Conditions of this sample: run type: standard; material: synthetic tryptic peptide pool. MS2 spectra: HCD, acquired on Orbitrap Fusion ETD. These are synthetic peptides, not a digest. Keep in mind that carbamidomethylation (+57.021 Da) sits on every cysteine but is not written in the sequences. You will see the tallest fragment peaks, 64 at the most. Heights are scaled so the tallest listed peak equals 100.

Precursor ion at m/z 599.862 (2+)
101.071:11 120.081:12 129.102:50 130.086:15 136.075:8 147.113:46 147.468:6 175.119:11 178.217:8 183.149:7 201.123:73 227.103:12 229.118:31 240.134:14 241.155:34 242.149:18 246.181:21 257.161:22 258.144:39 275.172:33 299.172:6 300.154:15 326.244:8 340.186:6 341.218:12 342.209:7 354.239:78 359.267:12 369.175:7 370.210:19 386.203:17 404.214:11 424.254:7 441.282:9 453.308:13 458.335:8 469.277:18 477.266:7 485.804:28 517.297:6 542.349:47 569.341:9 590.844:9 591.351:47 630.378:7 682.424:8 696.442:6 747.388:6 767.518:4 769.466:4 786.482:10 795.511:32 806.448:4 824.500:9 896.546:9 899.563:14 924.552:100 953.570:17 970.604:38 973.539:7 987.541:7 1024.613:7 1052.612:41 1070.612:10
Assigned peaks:
* 147.113 = y1
* 275.172 = y2
* 404.214 = y3
* 517.297 = y4
* 630.378 = y5
* 786.482 = y6
* 899.563 = y7
* 970.604 = y8
* 485.804 = y8++
* 542.349 = y9++
* 229.118 = b2
* 300.154 = b3
* 569.341 = b5
* 682.424 = b6
* 795.511 = b7
* 924.552 = b8
* 1052.612 = b9
* 129.102 = y1-H2O
* 130.086 = y1-NH3
* 257.161 = y2-H2O
* 258.144 = y2-NH3
* 386.203 = y3-H2O
* 769.466 = y6-NH3
* 441.282 = y7-H2O++
* 953.570 = y8-NH3
* 201.123 = a2
* 767.518 = a7
* 896.546 = a8
* 1024.613 = a9
* 591.351 = prec-NH3++
* 101.071 = imm Q
Peptide: DIALRLLEQK (very strong, 99%)
Modified residues: none | Elemental formula: C53H95N15O16 | Explained intensity: 66% | Backbone bonds with an ion: 9 of 9 | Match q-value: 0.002 | Precursor neutral mass: 1197.709 Da | Stretches of unproven order: none